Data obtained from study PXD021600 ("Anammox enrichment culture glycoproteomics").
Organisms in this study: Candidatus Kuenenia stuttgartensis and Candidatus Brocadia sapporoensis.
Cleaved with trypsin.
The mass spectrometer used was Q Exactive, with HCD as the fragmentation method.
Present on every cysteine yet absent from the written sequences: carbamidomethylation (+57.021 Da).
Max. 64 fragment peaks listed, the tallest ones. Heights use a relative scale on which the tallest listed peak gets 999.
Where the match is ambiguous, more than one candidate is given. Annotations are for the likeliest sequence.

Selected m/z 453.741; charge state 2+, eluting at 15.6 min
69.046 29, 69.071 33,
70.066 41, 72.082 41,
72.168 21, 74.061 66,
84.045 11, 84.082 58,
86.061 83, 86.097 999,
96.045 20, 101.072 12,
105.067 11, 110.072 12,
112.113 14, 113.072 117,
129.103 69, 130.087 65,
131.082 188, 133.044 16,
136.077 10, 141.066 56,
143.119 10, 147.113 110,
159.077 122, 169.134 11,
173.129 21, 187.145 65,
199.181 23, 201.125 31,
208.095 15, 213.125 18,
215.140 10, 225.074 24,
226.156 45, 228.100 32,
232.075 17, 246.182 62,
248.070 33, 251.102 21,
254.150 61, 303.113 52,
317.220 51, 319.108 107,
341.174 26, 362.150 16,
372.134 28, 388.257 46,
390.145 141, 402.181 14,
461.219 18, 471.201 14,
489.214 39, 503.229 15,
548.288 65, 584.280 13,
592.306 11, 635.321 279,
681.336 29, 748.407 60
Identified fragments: 72.082 = immonium V, 74.061 = immonium T, 84.082 = immonium K-NH3, 86.097 = immonium L/I, 129.103 = y1-H2O, 130.087 = y1-NH3, 131.082 = a2, 133.044 = immonium C(cam), 141.066 = b2-H2O, 147.113 = y1, 159.077 = b2, 173.129 = internal-IS-CO, 187.145 = internal-TI-CO, 201.125 = internal-IS, 215.140 = internal-TI, 232.075 = internal-CA, 246.182 = y2, 248.070 = internal-SC, 254.150 = b3-H2O, 303.113 = internal-CAA, 317.220 = y3, 319.108 = internal-SCA, 388.257 = y4, 390.145 = internal-SCAA, 402.181 = internal-CAAV, 548.288 = y5, 635.321 = y6, 748.407 = y7
Candidate sequences:
#1 GTISCAAVK, probability 70%
#2 GTLSCAAVK, probability 30%
The sequence fits with Ile and with Leu.